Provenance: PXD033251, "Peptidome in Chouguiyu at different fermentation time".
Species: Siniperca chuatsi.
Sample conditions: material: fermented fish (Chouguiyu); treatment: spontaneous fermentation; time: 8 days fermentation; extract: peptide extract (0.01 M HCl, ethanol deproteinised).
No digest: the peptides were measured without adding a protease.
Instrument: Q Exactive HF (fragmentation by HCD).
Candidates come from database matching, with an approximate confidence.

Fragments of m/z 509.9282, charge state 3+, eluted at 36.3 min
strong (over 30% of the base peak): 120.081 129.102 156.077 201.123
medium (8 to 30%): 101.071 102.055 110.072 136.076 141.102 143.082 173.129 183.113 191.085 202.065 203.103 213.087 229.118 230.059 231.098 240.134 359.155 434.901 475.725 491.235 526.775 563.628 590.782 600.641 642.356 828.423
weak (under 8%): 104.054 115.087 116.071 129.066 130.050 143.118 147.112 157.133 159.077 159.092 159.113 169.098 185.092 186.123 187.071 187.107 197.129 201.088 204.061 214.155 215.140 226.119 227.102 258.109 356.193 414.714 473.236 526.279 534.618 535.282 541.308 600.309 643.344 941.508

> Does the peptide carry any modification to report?
No, none.

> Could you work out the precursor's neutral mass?
It is 1526.763 Da, since (m/z − 1.00728) × 3 gives that value.

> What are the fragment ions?
y1 156.077 | y3 356.193 | y5 541.308 | y6 642.356 | y8 828.423 | y8 2+ 414.714 | y9 941.508 | y10 2+ 535.282 | b2 229.118 | y10-H2O 2+ 526.279 | y10-NH3 2+ 526.775 | a2 201.123 | TEQ internal 359.155 | Q immonium 101.071 | E immonium 102.055 | H immonium 110.072

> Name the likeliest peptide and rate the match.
{"DLTEQIGETGKSIH": "99%"}